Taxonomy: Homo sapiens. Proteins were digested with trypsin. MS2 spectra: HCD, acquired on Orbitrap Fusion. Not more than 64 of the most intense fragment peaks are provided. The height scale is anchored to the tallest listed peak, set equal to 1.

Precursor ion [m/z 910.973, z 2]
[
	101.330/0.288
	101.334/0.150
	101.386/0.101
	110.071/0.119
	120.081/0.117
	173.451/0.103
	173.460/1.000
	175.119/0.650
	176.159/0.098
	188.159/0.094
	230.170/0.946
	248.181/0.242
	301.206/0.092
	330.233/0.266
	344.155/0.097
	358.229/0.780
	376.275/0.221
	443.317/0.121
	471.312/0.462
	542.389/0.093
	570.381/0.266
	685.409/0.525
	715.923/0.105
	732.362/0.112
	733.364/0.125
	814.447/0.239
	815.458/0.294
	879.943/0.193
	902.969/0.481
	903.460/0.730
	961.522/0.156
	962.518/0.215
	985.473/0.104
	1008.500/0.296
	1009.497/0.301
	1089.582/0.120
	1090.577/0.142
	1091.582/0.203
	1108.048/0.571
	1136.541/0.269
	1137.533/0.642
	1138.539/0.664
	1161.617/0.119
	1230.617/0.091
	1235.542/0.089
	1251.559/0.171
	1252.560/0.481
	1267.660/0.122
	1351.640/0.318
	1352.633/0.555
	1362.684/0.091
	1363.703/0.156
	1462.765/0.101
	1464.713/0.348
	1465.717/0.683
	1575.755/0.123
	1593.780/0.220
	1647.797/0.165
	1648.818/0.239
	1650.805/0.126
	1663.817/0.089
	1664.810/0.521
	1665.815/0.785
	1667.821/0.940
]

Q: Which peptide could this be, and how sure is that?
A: [TMT6plex]-QLVDEFQASGGVGER, 99%

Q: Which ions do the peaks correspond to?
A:
- 175.119: y1 +R
- 732.362: y8
- 1136.541: y11 +EFQ
- 1251.559: y12 +D
- 358.229: b1 +[TMT6plex]-Q
- 471.312: b2 +L
- 570.381: b3 +V
- 685.409: b4 +D
- 814.447: b5 +E
- 961.522: b6 +F
- 1089.582: b7 +Q
- 344.155: y3-NH3
- 1230.617: b9-NH3
- 330.233: a1
- 443.317: a2
- 542.389: a3
- 120.081: immonium F
- 230.170: cleaved tag
- 1090.577: b7+i